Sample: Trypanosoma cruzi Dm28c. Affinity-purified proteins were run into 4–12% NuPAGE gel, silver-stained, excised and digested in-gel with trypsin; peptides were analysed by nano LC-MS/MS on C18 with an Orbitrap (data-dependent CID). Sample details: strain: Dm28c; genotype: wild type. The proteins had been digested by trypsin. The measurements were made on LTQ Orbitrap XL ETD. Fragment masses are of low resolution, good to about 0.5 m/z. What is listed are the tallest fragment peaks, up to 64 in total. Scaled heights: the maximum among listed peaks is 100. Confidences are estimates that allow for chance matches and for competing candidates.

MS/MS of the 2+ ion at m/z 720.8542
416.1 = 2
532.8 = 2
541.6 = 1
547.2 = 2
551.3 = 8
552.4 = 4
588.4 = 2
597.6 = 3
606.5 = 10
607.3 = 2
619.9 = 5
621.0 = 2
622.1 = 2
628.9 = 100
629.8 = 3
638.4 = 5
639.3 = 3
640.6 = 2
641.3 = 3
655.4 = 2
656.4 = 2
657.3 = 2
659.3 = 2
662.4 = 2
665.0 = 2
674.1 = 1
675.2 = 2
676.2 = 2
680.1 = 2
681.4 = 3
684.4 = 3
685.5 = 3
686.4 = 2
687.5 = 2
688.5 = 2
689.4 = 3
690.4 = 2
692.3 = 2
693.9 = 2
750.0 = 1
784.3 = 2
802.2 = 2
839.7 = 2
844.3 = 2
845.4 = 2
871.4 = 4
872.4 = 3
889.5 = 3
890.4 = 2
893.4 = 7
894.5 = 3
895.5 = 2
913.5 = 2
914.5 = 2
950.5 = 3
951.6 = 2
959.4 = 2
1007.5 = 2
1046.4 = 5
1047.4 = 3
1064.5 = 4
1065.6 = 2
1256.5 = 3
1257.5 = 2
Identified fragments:
ion	m/z
y6	844.3
y7	959.4
y8	1046.4
y10	1256.5
y10++	628.9
y11++	685.5
b8	889.5
b8-H2O	871.4
b8-H2O isotope	872.4
y8 isotope	1047.4
y10 isotope	1257.5
Best candidate: ALPLSDEYFETR - very strong, 99%
PTMs: none
Monoisotopic mass: 1439.6933 Da
Cleavages seen: 6 of 11
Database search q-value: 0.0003
Source protein: Calpain-like cysteine peptidase (TCDM_07700, V5D9Y2)
Protein positions: 240-251
Observed mass: 1439.694 Da
Residues the ladder does not order: P3-L4, E7-Y8, F9-R12